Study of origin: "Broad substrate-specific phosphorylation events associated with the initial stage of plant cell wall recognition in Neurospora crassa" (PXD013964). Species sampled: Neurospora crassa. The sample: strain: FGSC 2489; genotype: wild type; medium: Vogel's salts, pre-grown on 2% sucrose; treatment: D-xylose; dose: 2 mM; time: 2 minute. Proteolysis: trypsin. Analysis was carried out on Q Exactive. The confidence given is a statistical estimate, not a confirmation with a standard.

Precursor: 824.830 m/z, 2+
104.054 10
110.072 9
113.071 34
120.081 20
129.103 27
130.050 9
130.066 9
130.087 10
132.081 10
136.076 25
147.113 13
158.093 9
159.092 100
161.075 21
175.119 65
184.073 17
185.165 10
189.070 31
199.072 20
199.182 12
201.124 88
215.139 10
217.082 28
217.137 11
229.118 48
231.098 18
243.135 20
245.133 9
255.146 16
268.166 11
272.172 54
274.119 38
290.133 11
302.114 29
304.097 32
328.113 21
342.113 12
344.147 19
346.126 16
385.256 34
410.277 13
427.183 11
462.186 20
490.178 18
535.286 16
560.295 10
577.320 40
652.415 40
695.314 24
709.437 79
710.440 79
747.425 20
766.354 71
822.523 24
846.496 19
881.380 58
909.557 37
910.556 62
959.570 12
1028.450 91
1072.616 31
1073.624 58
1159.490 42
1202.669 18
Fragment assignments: W immonium (159.092), y9 (1028.450), y7 (766.354), y1 (175.119), y8 (881.380), y10 (1159.490), b3 (304.097), b2 (189.070), y6 (695.314), a2 (161.075), F immonium (120.081), b4 (490.178), y5 (535.286), internal-STT (290.133), M immonium (104.054), y1-NH3 (158.093)
Peptide: GMDWMFDAC[Carbamidomethyl]STTAR (prob. 0.99)
Modifications: carbamidomethylation on C9; Share of listed intensity explained: 33%; Bond coverage: 9 of 13; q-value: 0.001; Protein's organism: Neurospora crassa; Measured neutral mass: 1647.645 Da; Termini: one end was not made by the enzyme; Residues whose order the peaks leave open: G1-M2, S10-A13